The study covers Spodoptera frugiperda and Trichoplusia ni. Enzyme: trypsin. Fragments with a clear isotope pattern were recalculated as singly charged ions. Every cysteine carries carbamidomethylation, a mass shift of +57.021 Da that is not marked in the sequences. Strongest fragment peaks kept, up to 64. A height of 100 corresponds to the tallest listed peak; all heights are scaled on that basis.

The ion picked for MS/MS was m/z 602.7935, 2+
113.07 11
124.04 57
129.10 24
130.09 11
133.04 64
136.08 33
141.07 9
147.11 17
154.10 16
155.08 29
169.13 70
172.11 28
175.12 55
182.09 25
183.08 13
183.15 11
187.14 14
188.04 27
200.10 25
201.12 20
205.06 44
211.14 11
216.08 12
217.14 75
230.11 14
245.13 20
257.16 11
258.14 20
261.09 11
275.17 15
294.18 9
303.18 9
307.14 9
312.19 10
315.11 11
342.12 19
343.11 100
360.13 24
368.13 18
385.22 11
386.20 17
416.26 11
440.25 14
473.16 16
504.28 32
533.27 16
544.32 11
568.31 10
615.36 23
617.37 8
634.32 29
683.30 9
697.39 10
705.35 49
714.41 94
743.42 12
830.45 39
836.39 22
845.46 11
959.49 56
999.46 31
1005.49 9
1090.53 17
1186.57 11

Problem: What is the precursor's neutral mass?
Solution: Taking the proton mass 1.00728 off the m/z and then multiplying by 2 gives 1203.572 Da.

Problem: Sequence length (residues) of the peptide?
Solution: A total of 10 residues.

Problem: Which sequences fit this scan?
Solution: QACMPLTQQK
Confidence: 99%

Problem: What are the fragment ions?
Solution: y1 = 147.11, y2 = 275.17, y4 = 504.28, y5 = 617.37, y6 = 714.41, y7 = 845.46, y8 = 1005.49, b2 = 200.10, b3 = 360.13, y1-H2O = 129.10, y1-NH3 = 130.09, y2-H2O = 257.16, y2-NH3 = 258.14, y3-H2O = 385.22, y3-NH3 = 386.20, y6-NH3 = 697.39, b2-H2O = 182.09, b2-NH3 = 183.08, b3-H2O = 342.12, b3-NH3 = 343.11, b4-H2O = 473.16, b6-H2O = 683.30, a2 = 172.11, PLT-H2O internal = 294.18, PLT internal = 312.19, PLTQ internal = 440.25, PLTQQ internal = 568.31, C(cam) immonium = 133.04